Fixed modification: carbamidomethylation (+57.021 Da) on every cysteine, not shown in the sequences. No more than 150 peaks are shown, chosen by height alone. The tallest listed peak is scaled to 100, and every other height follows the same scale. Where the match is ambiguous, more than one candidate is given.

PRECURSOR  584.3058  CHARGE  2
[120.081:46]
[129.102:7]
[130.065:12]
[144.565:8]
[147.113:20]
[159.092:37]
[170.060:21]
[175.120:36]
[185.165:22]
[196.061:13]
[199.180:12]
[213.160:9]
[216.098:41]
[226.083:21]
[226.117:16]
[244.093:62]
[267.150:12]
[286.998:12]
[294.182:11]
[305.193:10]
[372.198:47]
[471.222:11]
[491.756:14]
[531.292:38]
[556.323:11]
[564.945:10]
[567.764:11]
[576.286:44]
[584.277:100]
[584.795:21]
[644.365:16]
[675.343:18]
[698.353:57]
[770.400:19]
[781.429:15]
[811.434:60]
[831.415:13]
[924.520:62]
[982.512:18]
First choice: NEILFQEFK 0.99
Modifications: none
Error: -0.1 ppm
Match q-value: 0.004
Protein's organism: Trichoplusia ni
Neutral mass: 1166.597 Da
Matched peaks: 120.081 -> immonium F | 129.102 -> y1-H2O | 147.113 -> y1 | 216.098 -> a2 | 226.083 -> b2-H2O | 244.093 -> b2 | 294.182 -> y2 | 698.353 -> y5 | 811.434 -> y6 | 924.520 -> y7

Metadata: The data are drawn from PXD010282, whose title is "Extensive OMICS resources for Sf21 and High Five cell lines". Organisms in this study: Spodoptera frugiperda and Trichoplusia ni. Enzyme: trypsin. Where isotope peaks gave a fragment's charge, it was converted to its singly charged m/z.